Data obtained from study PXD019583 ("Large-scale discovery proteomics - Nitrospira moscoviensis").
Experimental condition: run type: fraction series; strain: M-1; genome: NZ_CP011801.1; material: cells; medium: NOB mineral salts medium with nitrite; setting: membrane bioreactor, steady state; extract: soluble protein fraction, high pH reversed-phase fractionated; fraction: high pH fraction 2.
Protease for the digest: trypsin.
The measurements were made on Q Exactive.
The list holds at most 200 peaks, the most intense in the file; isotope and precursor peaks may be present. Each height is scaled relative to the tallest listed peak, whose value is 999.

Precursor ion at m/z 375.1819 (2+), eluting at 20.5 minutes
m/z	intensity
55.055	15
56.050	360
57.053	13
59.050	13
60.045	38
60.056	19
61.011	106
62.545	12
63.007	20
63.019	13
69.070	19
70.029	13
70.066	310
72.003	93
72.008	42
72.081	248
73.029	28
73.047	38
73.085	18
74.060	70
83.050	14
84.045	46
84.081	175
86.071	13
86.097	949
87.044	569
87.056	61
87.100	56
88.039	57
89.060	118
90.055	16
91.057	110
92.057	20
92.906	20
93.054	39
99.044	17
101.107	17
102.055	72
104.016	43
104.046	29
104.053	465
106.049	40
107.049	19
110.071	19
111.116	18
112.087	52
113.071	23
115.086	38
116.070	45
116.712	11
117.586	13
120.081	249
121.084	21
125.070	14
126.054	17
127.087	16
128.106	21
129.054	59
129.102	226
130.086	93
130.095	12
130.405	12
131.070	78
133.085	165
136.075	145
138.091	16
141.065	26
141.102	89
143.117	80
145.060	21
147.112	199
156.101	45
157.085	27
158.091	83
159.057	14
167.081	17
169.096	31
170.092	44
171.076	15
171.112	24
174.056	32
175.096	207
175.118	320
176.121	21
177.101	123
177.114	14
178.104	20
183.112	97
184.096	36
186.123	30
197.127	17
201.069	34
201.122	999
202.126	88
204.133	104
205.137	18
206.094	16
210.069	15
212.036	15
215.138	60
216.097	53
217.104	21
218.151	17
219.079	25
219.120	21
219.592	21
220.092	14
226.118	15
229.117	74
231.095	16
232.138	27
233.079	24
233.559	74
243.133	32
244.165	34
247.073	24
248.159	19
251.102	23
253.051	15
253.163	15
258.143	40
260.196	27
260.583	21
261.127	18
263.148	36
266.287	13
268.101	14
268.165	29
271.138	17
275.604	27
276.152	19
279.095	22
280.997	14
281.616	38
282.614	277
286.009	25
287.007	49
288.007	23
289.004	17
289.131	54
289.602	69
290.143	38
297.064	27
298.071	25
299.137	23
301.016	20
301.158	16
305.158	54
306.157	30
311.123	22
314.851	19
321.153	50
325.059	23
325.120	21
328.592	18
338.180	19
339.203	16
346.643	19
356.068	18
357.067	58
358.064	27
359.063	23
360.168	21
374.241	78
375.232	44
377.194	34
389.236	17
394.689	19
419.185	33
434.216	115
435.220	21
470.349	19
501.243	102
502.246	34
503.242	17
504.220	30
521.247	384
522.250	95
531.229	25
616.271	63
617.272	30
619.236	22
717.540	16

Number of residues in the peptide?
7 residues long.

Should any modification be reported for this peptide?
No, there is none to report.

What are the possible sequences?
DLSGAMR
Estimated confidence: 0.98
Next best: none in contention

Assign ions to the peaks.
60.045: imm. S, 86.097: imm. L/I, 87.100: imm. L/I iso1, 88.039: a1, 104.053: imm. M, 112.087: imm. R-NH3, 158.091: y1-NH3, 175.118: y1, 176.121: y1 iso1, 201.122: a2, 202.126: a2 iso1, 216.097: SGA internal, 229.117: b2, 258.143: LSG internal, 261.127: y5²⁺, 289.131: y2-NH3, 306.157: y2, 360.168: y3-NH3, 377.194: y3, 434.216: y4, 435.220: y4 iso1, 503.242: y5-H2O, 504.220: y5-NH3, 521.247: y5, 522.250: y5 iso1

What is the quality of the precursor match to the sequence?
Calculated m/z: 375.1842; error: -6.0 ppm.

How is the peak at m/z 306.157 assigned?
m/z 306.157, ion y2, the last 2 residues (MR), charge 1+.

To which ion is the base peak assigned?
The signal at m/z 201.122 is annotated a2: the first 2 residues (DL), charge 1+, minus CO.

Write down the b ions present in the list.
b2.